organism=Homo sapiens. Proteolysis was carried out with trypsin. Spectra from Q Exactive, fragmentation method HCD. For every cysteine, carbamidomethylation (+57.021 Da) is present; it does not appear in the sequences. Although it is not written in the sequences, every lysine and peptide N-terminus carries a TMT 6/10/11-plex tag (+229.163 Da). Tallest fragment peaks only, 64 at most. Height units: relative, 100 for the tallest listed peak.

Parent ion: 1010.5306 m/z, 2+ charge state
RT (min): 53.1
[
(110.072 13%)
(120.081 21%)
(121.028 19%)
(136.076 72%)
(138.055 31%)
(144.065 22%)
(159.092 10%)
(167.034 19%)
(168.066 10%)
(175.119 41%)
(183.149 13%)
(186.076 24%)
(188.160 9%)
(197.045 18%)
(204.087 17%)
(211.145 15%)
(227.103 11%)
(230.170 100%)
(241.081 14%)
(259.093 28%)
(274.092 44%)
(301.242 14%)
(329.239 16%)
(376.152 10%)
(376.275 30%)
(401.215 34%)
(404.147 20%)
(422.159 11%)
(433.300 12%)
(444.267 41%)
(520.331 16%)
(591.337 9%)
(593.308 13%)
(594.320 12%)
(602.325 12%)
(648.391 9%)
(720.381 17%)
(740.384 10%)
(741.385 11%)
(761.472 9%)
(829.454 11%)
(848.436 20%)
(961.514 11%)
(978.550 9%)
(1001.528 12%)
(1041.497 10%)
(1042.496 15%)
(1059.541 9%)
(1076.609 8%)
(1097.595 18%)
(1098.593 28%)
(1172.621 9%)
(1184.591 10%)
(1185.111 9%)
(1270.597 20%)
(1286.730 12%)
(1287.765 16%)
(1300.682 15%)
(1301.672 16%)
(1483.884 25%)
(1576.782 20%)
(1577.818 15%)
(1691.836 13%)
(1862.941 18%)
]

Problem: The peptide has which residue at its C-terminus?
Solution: The residue is arginine (R).

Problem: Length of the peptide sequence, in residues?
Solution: Residue count: 15.

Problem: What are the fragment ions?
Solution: 175.119 y1 +R; 602.325 y5; 829.454 y7 +NL; 1059.541 y9 +TE; 1172.621 y10 +L; 1300.682 y11 +Q; 1576.782 y13 +FE; 1691.836 y14 +D; 329.239 b1 +V; 444.267 b2 +D; 591.337 b3 +F; 720.381 b4 +E; 848.436 b5 +Q; 961.514 b6 +L; 301.242 a1; 1001.528 precursor-H2O++; 120.081 F immonium; 230.170 tag ion

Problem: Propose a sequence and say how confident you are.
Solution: VDFEQLTENLGQLER
Assignment confidence: secure, 99%

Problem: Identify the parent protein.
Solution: FH1/FH2 domain-containing protein 1 (FHOD1, Q9Y613), residues 890 to 904.

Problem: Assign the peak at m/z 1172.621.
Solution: Ion y10 is the peak at m/z 1172.621: the last 10 residues (LTENLGQLER), charge 1+.

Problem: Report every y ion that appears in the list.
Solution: y1, y5, y7, y9, y10, y11, y13 and y14.